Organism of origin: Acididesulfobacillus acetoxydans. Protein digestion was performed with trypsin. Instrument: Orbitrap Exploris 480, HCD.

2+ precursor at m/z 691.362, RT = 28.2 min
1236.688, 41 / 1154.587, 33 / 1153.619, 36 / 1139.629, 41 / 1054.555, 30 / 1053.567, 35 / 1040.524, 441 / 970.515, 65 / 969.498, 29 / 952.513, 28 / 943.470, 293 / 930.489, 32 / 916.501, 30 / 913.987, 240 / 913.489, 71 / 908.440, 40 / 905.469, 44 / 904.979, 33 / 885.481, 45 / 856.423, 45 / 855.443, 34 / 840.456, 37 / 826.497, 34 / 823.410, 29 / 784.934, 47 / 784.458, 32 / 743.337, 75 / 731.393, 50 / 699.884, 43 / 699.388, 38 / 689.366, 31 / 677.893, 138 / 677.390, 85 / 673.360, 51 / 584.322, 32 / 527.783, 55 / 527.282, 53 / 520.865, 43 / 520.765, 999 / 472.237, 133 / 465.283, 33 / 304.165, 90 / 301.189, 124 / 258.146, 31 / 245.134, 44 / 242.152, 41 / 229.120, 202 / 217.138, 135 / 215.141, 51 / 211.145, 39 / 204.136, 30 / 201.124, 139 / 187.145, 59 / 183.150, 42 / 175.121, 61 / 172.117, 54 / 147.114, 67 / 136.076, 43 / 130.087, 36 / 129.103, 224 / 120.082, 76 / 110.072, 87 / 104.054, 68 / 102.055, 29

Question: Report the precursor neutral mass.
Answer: Multiplying (m/z − 1.00728) by 2 gives a neutral mass of 1380.709 Da.

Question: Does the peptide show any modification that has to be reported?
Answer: Negative.

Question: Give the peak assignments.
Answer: y(1) +R at 175.12; y(5) at 731.39; y(7) +PD at 943.47; y(7)²⁺ at 472.24; y(8) +P at 1040.52; y(8)²⁺ at 520.77; y(9) +L at 1153.62; b(2) +EV at 229.12; a(1) at 102.06; a(2) at 201.12; int LP-CO at 183.15; int LP at 211.15; int LQ at 242.15

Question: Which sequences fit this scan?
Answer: EVLPPDELQWR - confident, 99%

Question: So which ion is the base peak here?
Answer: m/z 520.765: y(8)²⁺, the last 8 residues (PPDELQWR), charge 2+.

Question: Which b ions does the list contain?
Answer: b2.

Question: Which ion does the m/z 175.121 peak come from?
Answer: That peak, m/z 175.121, is y(1): the last residue (R), charge 1+.